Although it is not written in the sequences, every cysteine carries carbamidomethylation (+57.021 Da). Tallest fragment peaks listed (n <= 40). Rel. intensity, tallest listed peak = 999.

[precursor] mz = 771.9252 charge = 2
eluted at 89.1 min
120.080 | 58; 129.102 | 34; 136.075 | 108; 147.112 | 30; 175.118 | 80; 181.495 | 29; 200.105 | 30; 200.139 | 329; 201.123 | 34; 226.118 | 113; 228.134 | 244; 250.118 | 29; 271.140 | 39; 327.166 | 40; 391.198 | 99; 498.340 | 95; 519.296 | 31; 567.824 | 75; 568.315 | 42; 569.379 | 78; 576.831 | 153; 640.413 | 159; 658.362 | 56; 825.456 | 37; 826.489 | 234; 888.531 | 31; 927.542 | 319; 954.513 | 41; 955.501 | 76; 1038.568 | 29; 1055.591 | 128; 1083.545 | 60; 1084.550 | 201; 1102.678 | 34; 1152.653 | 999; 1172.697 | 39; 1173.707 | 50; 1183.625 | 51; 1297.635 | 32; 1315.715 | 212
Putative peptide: NIYPQTWAAPLLR [secure, 99%]
Matched intensity: 80% | Source protein: Myosin head (Motor domain) domain-containing protein (TGME49_291020, S8F3J9) | Taxon: Toxoplasma gondii | Neutral mass: 1541.836 Da | Residues whose order the peaks leave open: N1-I2, P10-L12
Explained peaks:
120.080 | 58 "none"; 129.102 | 34 "none"; 136.075 | 108 "imm Y"; 147.112 | 30 "none"; 175.118 | 80 "y1+"; 181.495 | 29 "none"; 200.105 | 30 "none"; 200.139 | 329 "a2+"; 201.123 | 34 "none"; 226.118 | 113 "int PQ"; 228.134 | 244 "b2+"; 250.118 | 29 "none"; 271.140 | 39 "none"; 327.166 | 40 "int PQT"; 391.198 | 99 "b3+"; 498.340 | 95 "y4+"; 519.296 | 31 "y9-H2O++"; 567.824 | 75 "y10-H2O++"; 568.315 | 42 "y10-NH3++"; 569.379 | 78 "y5+"; 576.831 | 153 "y10++"; 640.413 | 159 "y6+"; 658.362 | 56 "y11++"; 825.456 | 37 "none"; 826.489 | 234 "y7+"; 888.531 | 31 "none"; 927.542 | 319 "y8+"; 954.513 | 41 "none"; 955.501 | 76 "none"; 1038.568 | 29 "y9-NH3+"; 1055.591 | 128 "y9+"; 1083.545 | 60 "none"; 1084.550 | 201 "none"; 1102.678 | 34 "none"; 1152.653 | 999 "y10+"; 1172.697 | 39 "none"; 1173.707 | 50 "none"; 1183.625 | 51 "none"; 1297.635 | 32 "none"; 1315.715 | 212 "y11+"

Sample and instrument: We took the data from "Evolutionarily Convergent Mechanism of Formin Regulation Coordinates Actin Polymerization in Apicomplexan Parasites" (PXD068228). The sample is from Toxoplasma gondii ME49. The sample: strain: ME49; extract: in-gel tryptic digest. Digestion protease: trypsin. Measured on Orbitrap Eclipse.